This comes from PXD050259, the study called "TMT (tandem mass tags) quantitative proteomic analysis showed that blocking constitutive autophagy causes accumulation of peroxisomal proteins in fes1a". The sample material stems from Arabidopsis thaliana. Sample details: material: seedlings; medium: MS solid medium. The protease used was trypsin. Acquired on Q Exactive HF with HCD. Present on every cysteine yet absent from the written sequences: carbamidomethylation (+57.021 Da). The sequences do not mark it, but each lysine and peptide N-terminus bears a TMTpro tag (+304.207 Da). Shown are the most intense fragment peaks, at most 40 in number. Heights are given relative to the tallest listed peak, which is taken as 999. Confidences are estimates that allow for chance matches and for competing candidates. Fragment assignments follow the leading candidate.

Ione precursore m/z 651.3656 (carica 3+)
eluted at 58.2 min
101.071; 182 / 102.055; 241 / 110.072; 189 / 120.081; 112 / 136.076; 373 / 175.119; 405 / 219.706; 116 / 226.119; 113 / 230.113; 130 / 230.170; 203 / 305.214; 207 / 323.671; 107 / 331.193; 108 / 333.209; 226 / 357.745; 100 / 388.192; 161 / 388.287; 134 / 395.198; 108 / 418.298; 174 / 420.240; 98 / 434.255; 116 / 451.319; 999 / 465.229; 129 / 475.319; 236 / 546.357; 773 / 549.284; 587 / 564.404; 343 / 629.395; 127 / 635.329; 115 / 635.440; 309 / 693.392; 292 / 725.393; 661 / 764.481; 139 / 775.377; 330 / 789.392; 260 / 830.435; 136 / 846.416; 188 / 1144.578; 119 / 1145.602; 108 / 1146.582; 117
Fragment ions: 451.319 (y_1 +K), 564.404 (y_2 +I), 635.440 (y_3 +A), 764.481 (y_4 +E), 434.255 (b_1 +E), 549.284 (b_2 +D), 775.377 (b_4 +PE), 846.416 (b_5 +A), 101.071 (Imm-Q), 102.055 (Imm-E), 305.214 (cleaved tag)
Proposed peptide: EDPEATQIEAIK (prob. 0.99)
Mods: only the fixed ones
Theoretical neutral mass: 1951.0759 Da
Precursor mass error: -0.5 ppm
Bonds covered: 8 of 11
Precursor neutral mass: 1951.075 Da
Residues the ladder does not order: P3-E4, T6-I8